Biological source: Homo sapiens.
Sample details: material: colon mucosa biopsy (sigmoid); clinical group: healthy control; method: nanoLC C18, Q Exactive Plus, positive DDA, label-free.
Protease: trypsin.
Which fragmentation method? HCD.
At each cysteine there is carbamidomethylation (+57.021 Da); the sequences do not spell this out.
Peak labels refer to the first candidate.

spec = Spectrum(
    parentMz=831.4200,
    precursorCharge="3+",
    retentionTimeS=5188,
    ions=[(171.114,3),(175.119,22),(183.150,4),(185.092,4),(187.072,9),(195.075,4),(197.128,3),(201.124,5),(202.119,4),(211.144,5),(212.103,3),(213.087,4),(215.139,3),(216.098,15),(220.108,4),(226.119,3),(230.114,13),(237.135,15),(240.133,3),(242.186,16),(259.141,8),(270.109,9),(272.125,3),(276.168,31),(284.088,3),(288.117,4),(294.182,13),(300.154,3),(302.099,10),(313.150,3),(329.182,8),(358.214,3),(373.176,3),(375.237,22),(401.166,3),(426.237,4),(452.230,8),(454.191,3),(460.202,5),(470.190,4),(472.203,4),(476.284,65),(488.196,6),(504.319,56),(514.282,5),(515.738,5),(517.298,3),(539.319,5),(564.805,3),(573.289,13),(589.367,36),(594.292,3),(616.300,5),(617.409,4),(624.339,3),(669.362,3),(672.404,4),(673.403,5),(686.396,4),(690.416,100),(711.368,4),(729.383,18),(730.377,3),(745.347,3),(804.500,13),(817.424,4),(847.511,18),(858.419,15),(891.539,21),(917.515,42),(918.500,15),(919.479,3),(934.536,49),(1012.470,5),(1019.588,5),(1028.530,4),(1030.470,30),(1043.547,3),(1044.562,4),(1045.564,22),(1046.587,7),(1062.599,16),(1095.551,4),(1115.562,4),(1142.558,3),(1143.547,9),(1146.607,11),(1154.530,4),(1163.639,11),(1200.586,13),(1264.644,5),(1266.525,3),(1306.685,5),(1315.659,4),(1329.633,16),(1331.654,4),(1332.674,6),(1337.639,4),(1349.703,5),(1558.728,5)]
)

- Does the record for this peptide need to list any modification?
  Yes, this peptide carries citrullination on R17.

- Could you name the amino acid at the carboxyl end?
  Arginine, R.

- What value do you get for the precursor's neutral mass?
  First m/z − 1.00728, then × 3: 2491.238 Da.

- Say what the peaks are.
  y_1 (175.119); y_2 (276.168); y_3 (375.237); y_4 (476.284); y_5 (589.367); y_6 (690.416); y_7 (847.511); y_8 (934.536); y_9 (1062.599); y_10 (1163.639); y_12 (1349.703); b_2 (242.186); b_5 (573.289); b_7 (729.383); b_8 (858.419); b_10 (1030.470); b_10++ (515.738); b_11 (1143.547); b_12 (1200.586); b_13 (1329.633); b_15 (1558.728); y_2-NH3 (259.141); y_3-NH3 (358.214); y_6-H2O (672.404); y_8-NH3 (917.515); y_9-NH3 (1045.564); y_10-NH3 (1146.607); y_12-NH3 (1332.674); b_7-H2O (711.368); b_10-H2O (1012.470); a_11 (1115.562); internal LG (171.114); internal EG (187.072); internal TI-H2O (197.128); internal TV (201.124); internal TQ-CO (202.119); internal TQ-H2O (212.103); internal TI (215.139); internal QS (216.098); internal TQ (230.114); internal GET-H2O (270.109); internal DGV (272.125); internal EDG-H2O (284.088); internal GET (288.117); internal LGE (300.154); internal EDG (302.099); internal EDGV (401.166); internal KSED (460.202)

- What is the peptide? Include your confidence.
  LKSEDGVEGDLGETQSR[+0.9840]TITVTR
Match probability: 99%

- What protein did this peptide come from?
  Neuroblast differentiation-associated protein AHNAK (AHNAK, Q09666), residues 133 to 155.

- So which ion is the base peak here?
  That's y_6 at m/z 690.416, in other words the last 6 residues (TITVTR), charge 1+.

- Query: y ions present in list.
  y1, y2, y3, y4, y5, y6, y7, y8, y9, y10 and y12.

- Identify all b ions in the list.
  b2, b5, b7, b8, b10, b11, b12, b13 and b15.